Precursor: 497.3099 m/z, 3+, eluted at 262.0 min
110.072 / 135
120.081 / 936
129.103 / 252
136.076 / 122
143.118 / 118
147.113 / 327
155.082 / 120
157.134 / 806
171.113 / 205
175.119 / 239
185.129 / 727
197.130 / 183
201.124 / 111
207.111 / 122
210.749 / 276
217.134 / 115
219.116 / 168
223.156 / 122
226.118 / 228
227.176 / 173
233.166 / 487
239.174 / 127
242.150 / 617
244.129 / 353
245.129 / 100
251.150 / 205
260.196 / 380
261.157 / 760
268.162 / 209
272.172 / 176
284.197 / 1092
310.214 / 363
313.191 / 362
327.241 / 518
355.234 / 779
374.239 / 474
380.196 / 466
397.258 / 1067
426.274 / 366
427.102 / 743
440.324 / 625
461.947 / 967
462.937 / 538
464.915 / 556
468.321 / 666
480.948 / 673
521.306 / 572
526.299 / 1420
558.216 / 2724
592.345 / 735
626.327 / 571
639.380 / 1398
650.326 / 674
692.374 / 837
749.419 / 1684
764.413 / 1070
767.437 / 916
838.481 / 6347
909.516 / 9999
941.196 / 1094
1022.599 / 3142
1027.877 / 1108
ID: LALGLLAAQIEHLK
Certainty: very strong
Molecular formula: C69H120N18O18 | Calculated monoisotopic mass: 1488.9028 Da | Error: +3.4 ppm | Cleavages seen: 11 of 13 | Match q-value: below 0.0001 | Order taken from the database: L1-A2, L3-G4
Fragment matches:
110.072  immonium H
129.103  y1-H2O
143.118  internal LG-CO
147.113  y1
157.134  a2
171.113  internal LG
185.129  b2
223.156  internal HL-CO
227.176  internal LL
242.150  internal QI
251.150  internal HL
260.196  y2
284.197  internal LGL
327.241  a4
355.234  b4
380.196  internal IEH
397.258  y3
440.324  a5
468.321  b5
526.299  y4
639.380  y5
767.437  y6
838.481  y7
909.516  y8
1022.599  y9

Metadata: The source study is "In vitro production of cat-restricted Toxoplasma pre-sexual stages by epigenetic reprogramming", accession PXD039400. Species listed for the study: Homo sapiens and Toxoplasma gondii RH. The study tests whether the transcription factors AP2XII-1 and AP2XI-2 repress merozoite genes in Toxoplasma tachyzoites. Human fibroblasts were infected with an RH strain in which both factors carry auxin-inducible degrons. The cells were treated with indole-3-acetic acid for 24, 32 or 48 h or mock-treated, and whole-proteome changes were measured in three biological replicates per condition. The proteins had been digested by trypsin. Instrument | Q Exactive HF.